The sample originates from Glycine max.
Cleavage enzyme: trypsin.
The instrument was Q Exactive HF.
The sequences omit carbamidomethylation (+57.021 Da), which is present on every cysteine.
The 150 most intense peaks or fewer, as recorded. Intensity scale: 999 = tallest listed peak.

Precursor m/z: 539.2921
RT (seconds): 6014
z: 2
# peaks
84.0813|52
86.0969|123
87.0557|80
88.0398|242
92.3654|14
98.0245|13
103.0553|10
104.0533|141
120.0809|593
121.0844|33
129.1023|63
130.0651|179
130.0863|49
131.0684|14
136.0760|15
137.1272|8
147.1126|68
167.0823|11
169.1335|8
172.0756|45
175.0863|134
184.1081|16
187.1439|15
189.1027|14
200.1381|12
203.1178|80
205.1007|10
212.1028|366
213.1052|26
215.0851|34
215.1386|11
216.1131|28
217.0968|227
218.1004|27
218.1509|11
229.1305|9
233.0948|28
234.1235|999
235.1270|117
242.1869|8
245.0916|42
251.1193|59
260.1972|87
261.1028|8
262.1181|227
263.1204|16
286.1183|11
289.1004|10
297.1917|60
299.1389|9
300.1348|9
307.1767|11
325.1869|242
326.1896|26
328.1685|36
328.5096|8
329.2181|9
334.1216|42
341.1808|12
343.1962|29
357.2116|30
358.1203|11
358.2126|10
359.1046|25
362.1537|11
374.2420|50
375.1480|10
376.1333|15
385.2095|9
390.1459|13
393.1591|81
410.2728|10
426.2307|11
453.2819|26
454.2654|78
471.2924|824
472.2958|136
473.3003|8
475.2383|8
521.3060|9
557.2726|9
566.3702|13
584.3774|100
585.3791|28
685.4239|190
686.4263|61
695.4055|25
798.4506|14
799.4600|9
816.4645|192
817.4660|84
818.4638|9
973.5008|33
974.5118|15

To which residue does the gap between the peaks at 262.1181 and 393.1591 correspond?
That is a gap of 131.0410, so it matches methionine (M) (residue mass 131.0405).

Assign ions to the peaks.
84.0813 imm(K-NH3); 86.0969 imm(L/I); 87.0557 a1+; 104.0533 imm(M); 120.0809 imm(F); 121.0844 imm(F) isotope; 129.1023 y1-H2O+; 130.0863 y1-NH3+; 147.1126 y1+; 184.1081 int. PN-CO; 187.1439 int. TL-CO; 205.1007 int. MT-CO; 212.1028 int. PN; 213.1052 int. PN isotope; 215.0851 int. MT-H2O; 215.1386 int. TL; 233.0948 int. MT; 234.1235 a2+; 235.1270 a2+ isotope; 242.1869 y2-H2O+; 245.0916 b2-NH3+; 260.1972 y2+; 262.1181 b2+; 263.1204 b2+ isotope; 325.1869 int. LPN; 326.1896 int. LPN isotope; 357.2116 y3-NH3+; 358.2126 y3-NH3+ isotope; 374.2420 y3+; 375.1480 b3-H2O+; 376.1333 b3-NH3+; 393.1591 b3+; 453.2819 y4-H2O+; 454.2654 y4-NH3+; 471.2924 y4+; 472.2958 y4+ isotope; 473.3003 y4+ 2nd isotope; 584.3774 y5+; 585.3791 y5+ isotope; 685.4239 y6+; 686.4263 y6+ isotope; 798.4506 y7-H2O+; 799.4600 y7-H2O+ isotope; 816.4645 y7+; 817.4660 y7+ isotope; 818.4638 y7+ 2nd isotope

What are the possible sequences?
NFMTLPNIK [99%]

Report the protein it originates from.
Ribulose bisphosphate carboxylase/oxygenase activase, chloroplastic (RCAalpha, D4N5G0), residues 152 to 160; it is shared, with other genes numbering 4.

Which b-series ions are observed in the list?
b2 and b3.